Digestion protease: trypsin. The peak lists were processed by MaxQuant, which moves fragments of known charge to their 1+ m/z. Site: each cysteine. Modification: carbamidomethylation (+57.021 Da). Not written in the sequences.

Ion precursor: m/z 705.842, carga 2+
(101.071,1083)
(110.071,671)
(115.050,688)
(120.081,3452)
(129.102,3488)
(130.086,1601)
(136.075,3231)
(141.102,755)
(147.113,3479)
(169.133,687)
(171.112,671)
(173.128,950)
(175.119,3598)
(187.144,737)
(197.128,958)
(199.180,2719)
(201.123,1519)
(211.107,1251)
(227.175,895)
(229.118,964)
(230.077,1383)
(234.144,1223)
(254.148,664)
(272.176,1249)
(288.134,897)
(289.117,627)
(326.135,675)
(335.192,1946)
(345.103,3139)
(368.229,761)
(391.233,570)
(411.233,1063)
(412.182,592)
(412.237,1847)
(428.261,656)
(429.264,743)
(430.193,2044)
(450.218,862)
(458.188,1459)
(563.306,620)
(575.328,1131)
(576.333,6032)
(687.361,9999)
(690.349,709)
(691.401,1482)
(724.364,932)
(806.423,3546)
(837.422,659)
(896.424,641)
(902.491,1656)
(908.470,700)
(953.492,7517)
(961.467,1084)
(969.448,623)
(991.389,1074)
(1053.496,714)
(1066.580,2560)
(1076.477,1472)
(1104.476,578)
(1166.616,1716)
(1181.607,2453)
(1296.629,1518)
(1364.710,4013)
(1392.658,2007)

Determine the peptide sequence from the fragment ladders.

The precursor at m/z 705.842 with charge 2+ has a neutral mass of 1409.669 Da.

From a start of water plus a proton (19.018), the y ions read from the C-terminal end:
y1 147.113: +128.095 = K
y2 234.144: +87.031 = S
y3 335.192: +101.048 = T
y4 450.218: +115.026 = D
y5 563.306: +113.088 = L/I
y6 691.401: +128.095 = K
y7 806.423: +115.022 = D
y8 953.492: +147.069 = F
y9 1066.580: +113.088 = L/I
y10 1181.607: +115.027 = D
y11 1296.629: +115.022 = D
The gap from the last y ion to the whole peptide (MH+) is 114.05, which corresponds to a mass that would fit N, or G + G

Take a proton (1.007) as the start and read the b series from the N-terminus:
b(n) 115.050: +114.043 = a mass that would fit N, or G + G
b(n) 230.077: +115.027 = D
b(n) 345.103: +115.026 = D
b(n) 458.188: +113.085 = L/I
b(n) 961.467: +503.279 = a stretch that the mass alone does not identify

Result: {114.043}DDLFDKLDTSK, incomplete where a mass is shown. L is written for L/I.

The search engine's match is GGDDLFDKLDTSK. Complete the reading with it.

- GG: calculated 114.043, observed 114.043
The peptide's calculated mass is 1409.667 Da.

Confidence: firm
Ion assignments:
y1 147.11
y2 234.14
y3 335.19
y4 450.22
y5 563.31
y6 691.40
y7 806.42
y8 953.49
y9 1066.58
y10 1181.61
y11 1296.63
b2 115.05
b3 230.08
b4 345.10
b5 458.19
b9 961.47
y1-H2O 129.10
y1-NH3 130.09
a5 430.19
imm. F 120.08